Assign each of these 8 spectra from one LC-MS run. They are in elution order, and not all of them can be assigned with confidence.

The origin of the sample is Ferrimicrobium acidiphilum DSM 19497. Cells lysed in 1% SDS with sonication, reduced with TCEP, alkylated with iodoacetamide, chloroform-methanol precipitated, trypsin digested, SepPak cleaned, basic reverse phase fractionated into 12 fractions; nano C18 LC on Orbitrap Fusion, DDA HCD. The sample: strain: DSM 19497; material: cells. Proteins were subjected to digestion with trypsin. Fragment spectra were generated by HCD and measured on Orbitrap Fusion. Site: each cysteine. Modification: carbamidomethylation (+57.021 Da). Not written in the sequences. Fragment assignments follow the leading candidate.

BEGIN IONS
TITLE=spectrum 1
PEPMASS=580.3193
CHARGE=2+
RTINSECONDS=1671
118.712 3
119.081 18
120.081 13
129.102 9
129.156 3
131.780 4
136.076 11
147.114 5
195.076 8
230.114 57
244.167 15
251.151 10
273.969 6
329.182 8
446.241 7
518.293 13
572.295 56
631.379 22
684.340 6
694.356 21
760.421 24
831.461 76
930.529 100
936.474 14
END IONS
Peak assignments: 518.29: y4+; 631.38: y5+; 760.42: y6+; 831.46: y7+; 930.53: y8+; 230.11: b2+; 329.18: b3+
Call: TQVAELTIER
Reliability: firm
Competing matches: none close
Elemental formula: C49H86N14O18; Taxon: Ferrimicrobium acidiphilum; Precursor neutral mass: 1158.624 Da; Cleavage: one end was not made by the enzyme; Residues the ladder does not order: T1-Q2, T7-R10

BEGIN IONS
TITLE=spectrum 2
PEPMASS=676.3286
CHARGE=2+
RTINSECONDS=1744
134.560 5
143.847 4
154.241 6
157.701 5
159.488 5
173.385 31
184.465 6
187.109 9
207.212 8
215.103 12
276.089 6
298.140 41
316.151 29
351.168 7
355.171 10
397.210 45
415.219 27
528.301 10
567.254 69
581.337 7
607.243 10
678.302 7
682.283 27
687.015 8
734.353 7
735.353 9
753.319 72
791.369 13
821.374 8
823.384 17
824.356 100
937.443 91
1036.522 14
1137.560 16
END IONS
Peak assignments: 355.17: y3+; 567.25: y5+; 682.28: y6+; 753.32: y7+; 824.36: y8+; 937.44: y9+; 1036.52: y10+; 1137.56: y11+; 215.10: b2+; 316.15: b3+; 415.22: b4+; 528.30: b5+; 298.14: b3-H2O+; 397.21: b4-H2O+; 581.34: b6-H2O+; 187.11: a2+
Call: DVTVLAADPDHAQ
Reliability: firm
Competing matches: none close
Elemental formula: C57H90N16O22; Taxon: Ferrimicrobium acidiphilum; Precursor neutral mass: 1350.643 Da; Cleavage: one end was not made by the enzyme; Residues the ladder does not order: D1-V2, P9-D10, H11-Q13

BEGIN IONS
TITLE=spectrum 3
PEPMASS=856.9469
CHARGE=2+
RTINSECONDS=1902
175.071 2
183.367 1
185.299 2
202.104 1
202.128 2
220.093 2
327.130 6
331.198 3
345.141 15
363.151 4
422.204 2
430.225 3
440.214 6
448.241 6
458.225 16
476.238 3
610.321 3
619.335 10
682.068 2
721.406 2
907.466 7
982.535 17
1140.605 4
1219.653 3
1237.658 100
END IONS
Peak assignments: 331.20: y3+; 982.54: y9+; 1140.61: y11+; 1237.66: y12+; 619.34: y12++; 175.07: b2+; 363.15: b4+; 476.24: b5+; 1219.65: y12-H2O+; 610.32: y12-H2O++; 345.14: b4-H2O+; 458.23: b5-H2O+; 448.24: a5+
Call: SSSTIPGTPPTVAWPSK
Reliability: good
Competing matches: none close
Elemental formula: C77H121N19O25; Taxon: Ferrimicrobium acidiphilum; Precursor neutral mass: 1711.879 Da; Cleavage: one end was not made by the enzyme; Residues the ladder does not order: S3-T4, G7-T8, P9-W14, P15-K17

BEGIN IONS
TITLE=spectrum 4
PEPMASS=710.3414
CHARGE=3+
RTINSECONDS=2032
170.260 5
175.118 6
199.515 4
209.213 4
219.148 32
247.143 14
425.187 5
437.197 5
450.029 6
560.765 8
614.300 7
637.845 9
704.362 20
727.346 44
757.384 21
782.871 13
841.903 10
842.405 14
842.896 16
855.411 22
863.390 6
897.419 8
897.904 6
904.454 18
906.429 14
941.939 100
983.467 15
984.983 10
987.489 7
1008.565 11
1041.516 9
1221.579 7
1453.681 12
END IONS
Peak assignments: 175.12: y1+; 757.38: y7+; 904.45: y8+; 1041.52: y9+; 614.30: y10++; 1453.68: y12+; 727.35: y12++; 841.90: y14++; 906.43: y15++; 941.94: y16++; 247.14: b2+; 782.87: y13-NH3++; 897.42: y15-H2O++; 897.90: y15-NH3++; 219.15: a2+; 842.41: y14++ 13C
Call: FVAQ[Deamidated]TQPEWHFPADEGLR
Reliability: fair
Competing matches: FVAQTQ[Deamidated]PEWHFPADEGLR (speculative)
Too few site-determining ions to place the modification firmly.
Taxon: Ferrimicrobium acidiphilum; Precursor neutral mass: 2128.002 Da

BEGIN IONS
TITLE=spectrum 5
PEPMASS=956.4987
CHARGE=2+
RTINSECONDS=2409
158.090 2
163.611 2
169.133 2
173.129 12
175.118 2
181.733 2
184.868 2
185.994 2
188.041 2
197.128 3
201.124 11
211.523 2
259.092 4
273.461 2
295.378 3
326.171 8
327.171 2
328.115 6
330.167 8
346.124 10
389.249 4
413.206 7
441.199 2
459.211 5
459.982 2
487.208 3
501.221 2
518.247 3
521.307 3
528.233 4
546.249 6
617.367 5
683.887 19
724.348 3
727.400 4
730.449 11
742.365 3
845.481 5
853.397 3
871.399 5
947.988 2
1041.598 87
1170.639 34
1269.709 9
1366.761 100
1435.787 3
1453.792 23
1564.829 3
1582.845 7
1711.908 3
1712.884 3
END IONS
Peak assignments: 175.12: y1+; 389.25: y3+; 617.37: y5+; 730.45: y6+; 845.48: y7+; 1041.60: y9+; 521.31: y9++; 1170.64: y10+; 1269.71: y11+; 1366.76: y12+; 683.89: y12++; 1453.79: y13+; 727.40: y13++; 1582.85: y14+; 1711.91: y15+; 201.12: b2+; 330.17: b3+; 459.21: b4+; 546.25: b5+; 742.37: b7+; 871.40: b8+; 158.09: y1-NH3+; 1435.79: y13-H2O+; 1564.83: y14-H2O+; 441.20: b4-H2O+; 528.23: b5-H2O+; 724.35: b7-H2O+; 853.40: b8-H2O+; 173.13: a2+; 518.25: a5+; 947.99: p-NH3++; 169.13: internal-PV-CO; 197.13: internal-PV; 259.09: internal-EE; 326.17: internal-PVE; 328.12: internal-EES-H2O; 346.12: internal-EES; 413.21: internal-ESPV
Call: SIEESPVEPVDIVETLR
Reliability: firm
Competing matches: none close
Elemental formula: C83H138N20O31; Taxon: Ferrimicrobium acidiphilum; Precursor neutral mass: 1910.983 Da; Cleavage: one end was not made by the enzyme; Residues the ladder does not order: S1-I2, P9-V10, V13-E14, T15-L16

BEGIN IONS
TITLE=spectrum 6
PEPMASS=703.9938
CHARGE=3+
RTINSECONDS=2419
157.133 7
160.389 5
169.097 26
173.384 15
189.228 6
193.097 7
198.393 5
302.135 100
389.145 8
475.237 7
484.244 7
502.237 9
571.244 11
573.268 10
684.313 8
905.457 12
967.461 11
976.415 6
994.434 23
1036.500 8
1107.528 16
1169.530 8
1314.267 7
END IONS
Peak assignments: 302.14: y3+; 502.24: b5+; 573.27: b6+; 994.43: b11+; 1107.53: b12+; 484.24: y5-H2O+; 976.42: b11-H2O+; 157.13: a2+; 169.10: internal-PA
Call: AIMDAASGGYGLIDGTDTVPAD
Reliability: tentative
Competing matches: none close
Precursor neutral mass: 2108.960 Da

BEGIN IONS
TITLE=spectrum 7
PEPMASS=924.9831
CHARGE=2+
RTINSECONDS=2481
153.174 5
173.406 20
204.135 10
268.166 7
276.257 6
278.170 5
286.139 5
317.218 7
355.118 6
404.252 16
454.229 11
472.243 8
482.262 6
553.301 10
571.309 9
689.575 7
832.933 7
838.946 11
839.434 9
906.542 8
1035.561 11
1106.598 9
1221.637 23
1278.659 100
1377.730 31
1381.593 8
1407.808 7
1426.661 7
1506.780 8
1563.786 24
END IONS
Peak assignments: 204.14: y2+; 317.22: y3+; 404.25: y4+; 906.54: y8+; 1035.56: y9+; 1106.60: y10+; 1221.64: y11+; 1278.66: y12+; 1377.73: y13+; 1506.78: y14+; 1563.79: y15+; 838.95: y16++; 472.24: b5+; 571.31: b6+; 268.17: b3-H2O+; 454.23: b5-H2O+; 553.30: b6-H2O+; 286.14: internal-GEV
Call: ATIGEVGN[Deamidated]AEFELLSIGK
Reliability: firm
Competing matches: none close
Elemental formula: C82H133N19O29; Taxon: Ferrimicrobium acidiphilum; Precursor neutral mass: 1847.952 Da; Residues the ladder does not order: A1-T2, F11-L14, G17-K18

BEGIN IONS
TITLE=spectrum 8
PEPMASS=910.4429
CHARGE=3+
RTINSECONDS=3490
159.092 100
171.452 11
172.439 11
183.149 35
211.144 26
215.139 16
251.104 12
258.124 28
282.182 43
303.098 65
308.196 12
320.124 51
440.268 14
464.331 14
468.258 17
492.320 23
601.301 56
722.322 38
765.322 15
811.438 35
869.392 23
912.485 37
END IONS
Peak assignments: 320.12: y2+; 601.30: y5+; 811.44: y7+; 912.49: y8+; 251.10: b2+; 722.32: b6+; 869.39: b7+; 183.15: internal-PL-CO; 211.14: internal-PL; 215.14: internal-IT; 258.12: internal-AW; 282.18: internal-PIA; 308.20: internal-PLP; 492.32: internal-PLPIA; 159.09: immonium W
Call: SYSPTWFTYNELSQITPLPIAWD
Reliability: good
Competing matches: none close
Elemental formula: C130H181N27O38; Taxon: Ferrimicrobium acidiphilum; Precursor neutral mass: 2728.307 Da; Cleavage: one end was not made by the enzyme; Residues the ladder does not order: S1-Y2, S3-W6, T8-I15, P17-L18, P19-A21, W22-D23